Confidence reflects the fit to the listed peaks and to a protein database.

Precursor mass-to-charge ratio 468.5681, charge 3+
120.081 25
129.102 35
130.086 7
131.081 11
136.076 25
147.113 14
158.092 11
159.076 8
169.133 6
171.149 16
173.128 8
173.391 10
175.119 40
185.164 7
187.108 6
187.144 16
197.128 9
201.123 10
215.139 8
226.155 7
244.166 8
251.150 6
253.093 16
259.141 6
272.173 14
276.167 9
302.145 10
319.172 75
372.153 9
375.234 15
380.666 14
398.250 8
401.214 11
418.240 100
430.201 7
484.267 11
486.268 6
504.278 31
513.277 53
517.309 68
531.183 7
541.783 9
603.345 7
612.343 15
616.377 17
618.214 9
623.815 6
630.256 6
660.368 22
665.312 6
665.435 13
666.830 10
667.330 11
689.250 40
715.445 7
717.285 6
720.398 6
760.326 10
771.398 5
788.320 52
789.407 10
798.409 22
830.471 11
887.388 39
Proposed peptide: ASYDHDVVVVGSR
Estimated confidence: 99%
Monoisotopic mass: 1402.6841 Da
Intensity explained: 54%
Cleavages seen: 11 of 12
Measured neutral mass: 1402.682 Da
Order taken from the database: G11-S12
Fragment annotation: [(131.081, "a2"), (136.076, "immonium Y"), (158.092, "y1-NH3"), (159.076, "b2"), (175.119, "y1"), (253.093, "internal-DH"), (302.145, "y3-NH3"), (319.172, "y3"), (401.214, "y4-NH3"), (418.240, "y4"), (484.267, "y9 2+"), (517.309, "y5"), (531.183, "internal-YDHD"), (541.783, "y10 2+"), (616.377, "y6"), (666.830, "y12 2+"), (667.330, "y12 2+ 13C"), (689.250, "b6"), (715.445, "y7"), (760.326, "a7"), (788.320, "b7"), (830.471, "y8"), (887.388, "b8")]

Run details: Recorded for this sample: organism: human gut microbiota; material: fecal microbes (stool). Enzymatic digestion was performed using trypsin. Instrument = Orbitrap Fusion; fragmentation = HCD.